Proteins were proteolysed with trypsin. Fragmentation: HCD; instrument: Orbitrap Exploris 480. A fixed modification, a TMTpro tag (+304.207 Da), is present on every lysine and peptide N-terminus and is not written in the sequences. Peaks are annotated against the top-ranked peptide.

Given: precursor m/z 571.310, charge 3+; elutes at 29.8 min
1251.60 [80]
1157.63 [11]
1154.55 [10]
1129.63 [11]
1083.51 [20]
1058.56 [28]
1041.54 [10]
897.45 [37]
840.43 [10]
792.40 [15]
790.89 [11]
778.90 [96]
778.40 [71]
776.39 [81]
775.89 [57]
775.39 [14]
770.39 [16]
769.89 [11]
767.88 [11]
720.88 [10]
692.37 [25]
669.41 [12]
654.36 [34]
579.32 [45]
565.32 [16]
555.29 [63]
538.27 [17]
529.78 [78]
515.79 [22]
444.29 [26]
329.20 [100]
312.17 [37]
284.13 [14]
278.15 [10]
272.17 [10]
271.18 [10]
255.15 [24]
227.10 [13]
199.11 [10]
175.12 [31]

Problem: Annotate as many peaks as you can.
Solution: 175.12: y1, 272.17: y2, 329.20: y3, 555.29: y5, 278.15: y5^2, 654.36: y6, 840.43: y8, 897.45: y9, 1083.51: y11, 1154.55: y12, 1251.60: y13, 1058.56: b8, 529.78: b8^2, 1157.63: b9, 579.32: b9^2, 692.37: b11^2, 720.88: b12^2, 255.15: y2-NH3, 312.17: y3-NH3, 538.27: y5-NH3, 271.18: b2-NH3^2, 669.41: b4-NH3, 1041.54: b8-NH3, 1129.63: a9, 199.11: internal-PE-CO, 227.10: internal-PE, 284.13: internal-PEG

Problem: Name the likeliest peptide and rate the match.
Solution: RPAGEGGEVPEGPR
Posterior probability: 99%
Other candidates: -

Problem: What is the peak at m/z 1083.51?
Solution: The m/z 1083.51 peak is y11, meaning the last 11 residues (GEGGEVPEGPR), charge 1+.